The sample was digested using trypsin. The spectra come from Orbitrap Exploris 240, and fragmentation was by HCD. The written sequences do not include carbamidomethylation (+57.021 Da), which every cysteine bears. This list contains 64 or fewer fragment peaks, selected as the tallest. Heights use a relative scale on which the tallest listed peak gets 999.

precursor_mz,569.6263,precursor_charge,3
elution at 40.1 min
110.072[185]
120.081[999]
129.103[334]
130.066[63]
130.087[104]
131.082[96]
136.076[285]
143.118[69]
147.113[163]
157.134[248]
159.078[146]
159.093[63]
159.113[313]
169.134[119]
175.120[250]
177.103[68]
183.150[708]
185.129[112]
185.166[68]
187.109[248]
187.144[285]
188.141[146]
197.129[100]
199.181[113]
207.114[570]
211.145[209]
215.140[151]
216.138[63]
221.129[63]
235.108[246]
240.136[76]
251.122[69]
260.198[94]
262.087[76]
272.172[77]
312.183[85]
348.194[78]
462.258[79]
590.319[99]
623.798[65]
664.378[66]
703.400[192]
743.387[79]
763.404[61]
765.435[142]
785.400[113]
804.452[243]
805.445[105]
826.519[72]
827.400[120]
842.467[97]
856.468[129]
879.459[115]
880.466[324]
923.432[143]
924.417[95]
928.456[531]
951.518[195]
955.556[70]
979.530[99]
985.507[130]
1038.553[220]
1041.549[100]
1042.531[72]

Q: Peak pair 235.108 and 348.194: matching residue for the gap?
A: The observed gap, 113.086, agrees with the residue mass of leucine or isoleucine (L/I), 113.084.

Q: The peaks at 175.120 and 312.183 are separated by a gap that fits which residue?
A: Observed difference: 137.063. Matching residue: histidine (H). Residue mass: 137.059.

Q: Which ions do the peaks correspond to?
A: y1 +R = 175.12, y2 +H = 312.18, y8 = 856.47, y9 +E = 985.51, y11 2+ +TC = 623.80, b2 +SF = 235.11, b3 +L = 348.19, a2 = 207.11, immonium H = 110.07, immonium F = 120.08

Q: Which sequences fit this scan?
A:
* SFLITCESGTSLVHR, probability 99%
Probably co-isolated: VSFTLQSDLK, charge 2, m/z 569.31; its peaks: y1 = 147.11, b2 = 187.11, y2 = 260.20, y4 = 462.26, y5 = 590.32, y6 = 703.40, b7 = 763.40, y7 = 804.45, y8 = 951.52, y9 = 1038.55